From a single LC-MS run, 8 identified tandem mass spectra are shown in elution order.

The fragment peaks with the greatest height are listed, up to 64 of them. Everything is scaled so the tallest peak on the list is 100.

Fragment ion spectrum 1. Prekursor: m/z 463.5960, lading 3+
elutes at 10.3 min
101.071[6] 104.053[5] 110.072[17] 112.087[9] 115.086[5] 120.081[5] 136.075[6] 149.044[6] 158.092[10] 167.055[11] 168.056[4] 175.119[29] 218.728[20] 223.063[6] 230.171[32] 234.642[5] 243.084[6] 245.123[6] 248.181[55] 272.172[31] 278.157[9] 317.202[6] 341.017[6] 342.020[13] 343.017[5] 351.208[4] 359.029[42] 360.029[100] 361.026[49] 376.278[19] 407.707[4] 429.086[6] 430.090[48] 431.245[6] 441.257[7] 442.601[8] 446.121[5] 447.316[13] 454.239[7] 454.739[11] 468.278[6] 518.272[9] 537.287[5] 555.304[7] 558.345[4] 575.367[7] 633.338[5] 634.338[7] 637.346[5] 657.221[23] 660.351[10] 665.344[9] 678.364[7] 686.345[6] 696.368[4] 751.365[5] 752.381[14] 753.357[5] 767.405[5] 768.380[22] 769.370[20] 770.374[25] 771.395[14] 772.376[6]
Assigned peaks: 376.28 = y1 +K[TMT6plex], 447.32 = y2 +A, 575.37 = y3 +Q, 468.28 = b2 +[TMT6plex]-TH, 234.64 = b2++, 555.30 = b3 +S, 278.16 = b3++, 686.35 = b4 +M, 407.71 = b5++ +Q, 558.35 = y3-NH3, 101.07 = Q immonium, 104.05 = M immonium, 110.07 = H immonium, 230.17 = tag ion
Interpretation: [TMT6plex]-THSMQQAK[TMT6plex]
Estimated probability: 90%

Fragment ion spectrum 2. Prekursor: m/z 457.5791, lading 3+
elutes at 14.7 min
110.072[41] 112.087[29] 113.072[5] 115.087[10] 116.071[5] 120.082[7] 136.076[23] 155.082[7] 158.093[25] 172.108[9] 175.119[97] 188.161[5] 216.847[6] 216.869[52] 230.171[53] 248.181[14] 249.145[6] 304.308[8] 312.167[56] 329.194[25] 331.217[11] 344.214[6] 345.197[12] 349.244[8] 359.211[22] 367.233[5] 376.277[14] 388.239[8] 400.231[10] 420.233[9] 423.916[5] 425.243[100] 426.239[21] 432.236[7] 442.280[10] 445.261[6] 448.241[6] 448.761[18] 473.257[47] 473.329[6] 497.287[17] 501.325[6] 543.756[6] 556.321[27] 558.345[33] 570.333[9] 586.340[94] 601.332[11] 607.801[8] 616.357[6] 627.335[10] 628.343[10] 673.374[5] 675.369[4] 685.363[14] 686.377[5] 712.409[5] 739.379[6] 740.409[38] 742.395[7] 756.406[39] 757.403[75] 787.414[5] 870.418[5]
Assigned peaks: 175.12 = y1 +R, 400.23 = y3 +PQ, 497.29 = y4 +P, 249.15 = y4++, 870.42 = y8, 388.24 = b2 +[TMT6plex]-GT, 501.33 = b3 +L, 616.36 = b4 +D, 673.37 = b5 +G, 787.41 = b6 +N, 158.09 = y1-NH3, 473.33 = a3, 112.09 = R-NH3 immonium, 230.17 = tag ion
Interpretation: [TMT6plex]-GTLDGNSPPQR
Estimated probability: 99%

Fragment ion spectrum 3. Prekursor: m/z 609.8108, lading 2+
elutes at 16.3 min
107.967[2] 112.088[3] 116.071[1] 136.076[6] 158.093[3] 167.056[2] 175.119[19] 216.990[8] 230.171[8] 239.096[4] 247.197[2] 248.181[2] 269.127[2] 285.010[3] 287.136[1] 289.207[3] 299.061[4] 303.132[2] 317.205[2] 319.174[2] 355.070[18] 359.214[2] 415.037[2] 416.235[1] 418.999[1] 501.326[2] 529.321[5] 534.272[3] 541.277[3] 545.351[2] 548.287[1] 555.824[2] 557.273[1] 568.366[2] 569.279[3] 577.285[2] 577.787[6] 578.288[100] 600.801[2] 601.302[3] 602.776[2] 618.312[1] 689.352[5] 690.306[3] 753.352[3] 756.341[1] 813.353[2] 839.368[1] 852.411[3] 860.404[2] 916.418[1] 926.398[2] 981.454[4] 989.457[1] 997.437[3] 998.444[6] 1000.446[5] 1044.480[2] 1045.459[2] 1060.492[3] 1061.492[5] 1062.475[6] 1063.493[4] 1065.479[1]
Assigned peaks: 175.12 = y1 +R, 690.31 = y6, 860.40 = y8 +GL, 359.21 = b1 +[TMT6plex]-E, 416.24 = b2 +G, 529.32 = b3 +L, 158.09 = y1-NH3, 501.33 = a3, 600.80 = precursor-H2O++, 601.30 = precursor-NH3++, 112.09 = R-NH3 immonium, 230.17 = tag ion
Interpretation: [TMT6plex]-EGLPSC[Carbamidomethyl]GNR
Estimated probability: 90%

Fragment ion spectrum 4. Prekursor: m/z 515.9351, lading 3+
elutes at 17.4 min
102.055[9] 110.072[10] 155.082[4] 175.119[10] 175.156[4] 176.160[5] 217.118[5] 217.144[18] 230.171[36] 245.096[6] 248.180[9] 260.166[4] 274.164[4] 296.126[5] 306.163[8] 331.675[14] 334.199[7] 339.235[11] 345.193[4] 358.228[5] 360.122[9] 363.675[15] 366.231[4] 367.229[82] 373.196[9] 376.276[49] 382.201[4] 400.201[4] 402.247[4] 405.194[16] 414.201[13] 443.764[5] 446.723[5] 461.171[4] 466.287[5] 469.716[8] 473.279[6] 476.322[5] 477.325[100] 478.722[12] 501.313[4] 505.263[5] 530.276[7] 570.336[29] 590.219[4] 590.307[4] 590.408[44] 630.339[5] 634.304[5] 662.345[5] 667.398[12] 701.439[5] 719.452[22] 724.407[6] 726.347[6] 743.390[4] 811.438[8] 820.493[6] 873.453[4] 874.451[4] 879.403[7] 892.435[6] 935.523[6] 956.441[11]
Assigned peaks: 175.12 = y1 +R, 402.25 = y4 +GGL, 473.28 = y5 +A, 570.34 = y6 +P, 667.40 = y7 +P, 334.20 = y7++, 724.41 = y8 +G, 811.44 = y9 +S, 358.23 = b1 +[TMT6plex]-Q, 505.26 = b2 +M[Oxidation], 634.30 = b3 +E, 879.40 = b6 +TSG, 102.06 = E immonium, 230.17 = tag ion
Interpretation: [TMT6plex]-QM[Oxidation]ETSGPPAGGLR
Estimated probability: 90%

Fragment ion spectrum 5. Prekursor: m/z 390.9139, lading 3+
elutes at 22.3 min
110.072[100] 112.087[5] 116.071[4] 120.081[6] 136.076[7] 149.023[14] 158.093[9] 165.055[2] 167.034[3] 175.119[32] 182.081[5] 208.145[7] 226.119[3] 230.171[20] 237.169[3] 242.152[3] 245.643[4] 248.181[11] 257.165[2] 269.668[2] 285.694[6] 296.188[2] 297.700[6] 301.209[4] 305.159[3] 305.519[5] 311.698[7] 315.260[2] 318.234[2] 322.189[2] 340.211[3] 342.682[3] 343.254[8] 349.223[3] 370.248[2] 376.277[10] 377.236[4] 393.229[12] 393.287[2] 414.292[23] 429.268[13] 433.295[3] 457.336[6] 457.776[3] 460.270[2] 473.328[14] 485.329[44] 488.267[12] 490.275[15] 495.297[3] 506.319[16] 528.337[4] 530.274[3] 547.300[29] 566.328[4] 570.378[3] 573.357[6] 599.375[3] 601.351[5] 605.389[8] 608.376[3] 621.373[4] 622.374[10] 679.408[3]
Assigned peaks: 376.28 = y1 +K[TMT6plex], 473.33 = y2 +P, 237.17 = y2++, 570.38 = y3 +P, 285.69 = y3++, 488.27 = b4, 601.35 = b5 +L, 460.27 = a4, 573.36 = a5, 230.17 = tag ion
Interpretation: [TMT6plex]-GGSGLPPK[TMT6plex]
Estimated probability: 90%

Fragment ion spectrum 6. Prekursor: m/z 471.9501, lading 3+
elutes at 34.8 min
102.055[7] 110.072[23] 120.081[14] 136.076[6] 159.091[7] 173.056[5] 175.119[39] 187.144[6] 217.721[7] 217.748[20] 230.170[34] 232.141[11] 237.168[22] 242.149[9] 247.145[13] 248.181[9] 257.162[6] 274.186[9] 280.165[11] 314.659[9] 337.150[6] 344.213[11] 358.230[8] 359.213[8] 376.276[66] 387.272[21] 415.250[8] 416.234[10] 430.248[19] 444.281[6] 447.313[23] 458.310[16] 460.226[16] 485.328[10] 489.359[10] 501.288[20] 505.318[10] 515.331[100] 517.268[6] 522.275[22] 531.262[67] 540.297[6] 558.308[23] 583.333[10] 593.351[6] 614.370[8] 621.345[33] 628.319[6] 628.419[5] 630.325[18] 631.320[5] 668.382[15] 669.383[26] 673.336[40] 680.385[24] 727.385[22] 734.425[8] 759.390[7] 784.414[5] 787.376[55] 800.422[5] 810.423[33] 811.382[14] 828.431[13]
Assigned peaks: 376.28 = y1 +K[TMT6plex], 237.17 = y2++ +P, 460.23 = b2 +[TMT6plex]-DD, 531.26 = b3 +A, 628.32 = b4 +P, 727.39 = b5 +V, 828.43 = b6 +T, 810.42 = b6-H2O, 230.17 = tag ion
Interpretation: [TMT6plex]-DDAPVTLPK[TMT6plex]
Estimated probability: 99%
Probable co-eluting peptide: [TMT6plex]-EYVIPSLAHR, charge 3, m/z 471.94; its peaks: 175.12 = y1, 522.28 = b2, 583.33 = y5, 621.35 = b3, 680.39 = y6, 734.43 = b4

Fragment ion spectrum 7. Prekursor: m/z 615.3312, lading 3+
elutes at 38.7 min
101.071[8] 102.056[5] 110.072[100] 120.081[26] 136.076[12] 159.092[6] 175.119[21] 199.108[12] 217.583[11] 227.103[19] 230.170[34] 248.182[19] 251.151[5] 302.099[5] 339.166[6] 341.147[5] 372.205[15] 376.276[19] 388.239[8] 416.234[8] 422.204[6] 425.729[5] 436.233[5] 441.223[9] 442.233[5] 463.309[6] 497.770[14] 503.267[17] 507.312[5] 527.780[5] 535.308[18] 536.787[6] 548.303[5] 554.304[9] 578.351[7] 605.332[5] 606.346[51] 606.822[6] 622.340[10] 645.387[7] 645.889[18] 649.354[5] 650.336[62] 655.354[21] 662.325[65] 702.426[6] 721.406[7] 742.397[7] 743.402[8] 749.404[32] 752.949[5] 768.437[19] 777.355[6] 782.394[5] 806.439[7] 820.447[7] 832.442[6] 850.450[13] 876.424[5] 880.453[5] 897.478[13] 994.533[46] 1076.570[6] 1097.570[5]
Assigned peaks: 175.12 = y1 +R, 441.22 = y3 +HE, 554.30 = y4 +L, 655.35 = y5 +T, 768.44 = y6 +I, 897.48 = y7 +E, 994.53 = y8 +P, 497.77 = y8++, 416.23 = b2 +[TMT6plex]-AD, 503.27 = b3 +S, 650.34 = b4 +F, 749.40 = b5 +V, 850.45 = b6 +T, 880.45 = y7-NH3, 832.44 = b6-H2O, 388.24 = a2, 622.34 = a4, 721.41 = a5, 199.11 = int TP, 227.10 = int PE, 251.15 = int LH, 102.06 = E immonium, 110.07 = H immonium, 120.08 = F immonium, 230.17 = tag ion
Interpretation: [TMT6plex]-ADSFVTPEITLHER
Estimated probability: 99%

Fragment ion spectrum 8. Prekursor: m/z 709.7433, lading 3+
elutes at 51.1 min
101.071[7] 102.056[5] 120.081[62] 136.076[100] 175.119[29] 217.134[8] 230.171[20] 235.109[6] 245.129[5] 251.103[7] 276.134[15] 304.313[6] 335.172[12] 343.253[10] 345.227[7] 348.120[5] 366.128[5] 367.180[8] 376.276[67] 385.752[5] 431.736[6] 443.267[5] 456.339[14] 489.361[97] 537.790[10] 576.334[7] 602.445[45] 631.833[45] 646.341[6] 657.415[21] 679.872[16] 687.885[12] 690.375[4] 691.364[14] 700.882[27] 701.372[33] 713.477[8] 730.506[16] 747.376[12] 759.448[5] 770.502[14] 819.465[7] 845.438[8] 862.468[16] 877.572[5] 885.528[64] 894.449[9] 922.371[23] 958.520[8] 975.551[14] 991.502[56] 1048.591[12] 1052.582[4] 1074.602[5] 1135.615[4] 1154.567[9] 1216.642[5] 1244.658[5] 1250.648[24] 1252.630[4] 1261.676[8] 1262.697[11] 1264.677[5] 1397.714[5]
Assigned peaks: 376.28 = y1 +K[TMT6plex], 489.36 = y2 +I, 602.45 = y3 +I, 730.51 = y4 +Q, 877.57 = y5 +F, 343.25 = b1 +[TMT6plex]-I, 456.34 = b2 +I, 657.42 = b4 +SN, 770.50 = b5 +L, 885.53 = b6 +D, 1048.59 = b7 +Y, 1135.62 = b8 +S, 1250.65 = b9 +D, 1397.71 = b10 +F, 713.48 = y4-NH3, 251.10 = int YS, 276.13 = int FQ, 348.12 = int DYS-H2O, 366.13 = int DYS, 101.07 = Q immonium, 120.08 = F immonium, 136.08 = Y immonium, 230.17 = tag ion
Interpretation: [TMT6plex]-IISNLDYSDFQIIK[TMT6plex]
Estimated probability: 99%

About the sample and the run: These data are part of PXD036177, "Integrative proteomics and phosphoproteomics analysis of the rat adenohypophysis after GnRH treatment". Source species: Rattus norvegicus. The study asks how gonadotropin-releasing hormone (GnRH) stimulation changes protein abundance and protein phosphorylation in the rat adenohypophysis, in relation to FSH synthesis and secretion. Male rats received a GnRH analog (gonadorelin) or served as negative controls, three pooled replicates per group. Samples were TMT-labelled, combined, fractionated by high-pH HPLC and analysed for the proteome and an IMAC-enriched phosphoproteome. The sample: material: adenohypophysis; multiplexed conditions: negative control and GnRH (gonadorelin) treated. The digestion used trypsin. The measurements used Q Exactive HF as the mass spectrometer and HCD for fragmentation.